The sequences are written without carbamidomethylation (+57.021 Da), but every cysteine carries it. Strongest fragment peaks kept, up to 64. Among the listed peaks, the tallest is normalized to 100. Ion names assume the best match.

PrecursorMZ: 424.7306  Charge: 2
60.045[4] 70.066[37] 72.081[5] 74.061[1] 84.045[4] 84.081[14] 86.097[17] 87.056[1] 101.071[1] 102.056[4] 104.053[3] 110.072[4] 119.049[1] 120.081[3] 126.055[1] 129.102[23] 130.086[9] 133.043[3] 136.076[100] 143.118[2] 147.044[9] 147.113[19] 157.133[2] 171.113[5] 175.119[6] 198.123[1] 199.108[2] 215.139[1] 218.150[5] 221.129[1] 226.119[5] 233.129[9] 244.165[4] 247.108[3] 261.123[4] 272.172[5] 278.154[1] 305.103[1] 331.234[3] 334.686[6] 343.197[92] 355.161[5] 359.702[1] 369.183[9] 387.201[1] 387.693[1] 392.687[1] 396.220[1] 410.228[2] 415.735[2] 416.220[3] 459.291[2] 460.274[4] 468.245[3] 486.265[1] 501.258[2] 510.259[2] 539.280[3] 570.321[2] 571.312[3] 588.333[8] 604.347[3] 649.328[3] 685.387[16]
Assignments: 147.113 is y1; 218.150 is y2; 331.234 is y3; 460.274 is y4; 588.333 is y5; 685.387 is y6; 343.197 is y6^2+; 261.123 is b2; 129.102 is y1-H2O; 130.086 is y1-NH3; 570.321 is y5-H2O; 571.312 is y5-NH3; 334.686 is y6-NH3^2+; 233.129 is a2; 416.220 is prec-NH3^2+; 198.123 is PQ-CO internal; 226.119 is PQ internal; 355.161 is PQE internal; 468.245 is PQEL internal; 539.280 is PQELA internal; 70.066 is imm P; 84.045 is imm E-H2O; 84.081 is imm K-NH3; 86.097 is imm L/I; 101.071 is imm Q; 102.056 is imm E; 136.076 is imm Y
Plausible peptides:
1. YPQELAK, probability 99%
Modified residues: none; Chemical formula: C39H61N9O12; Calculated mass: 847.4440 Da; Error: +3.2 ppm; Matched intensity: 80%; Protein match: Elongation factor 1-gamma (PSYICH_LOCUS10838, A0A9P0D676); Position in protein: 320-326

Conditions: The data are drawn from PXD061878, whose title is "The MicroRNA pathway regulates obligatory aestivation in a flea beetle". The biological source of the sample is Psylliodes chrysocephalus. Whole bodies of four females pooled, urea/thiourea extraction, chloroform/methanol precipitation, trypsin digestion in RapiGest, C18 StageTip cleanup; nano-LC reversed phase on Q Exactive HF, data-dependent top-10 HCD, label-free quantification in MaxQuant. Recorded for this sample: material: whole body, adult females (pool of 4). Digested with trypsin. Fragment ions were generated by HCD.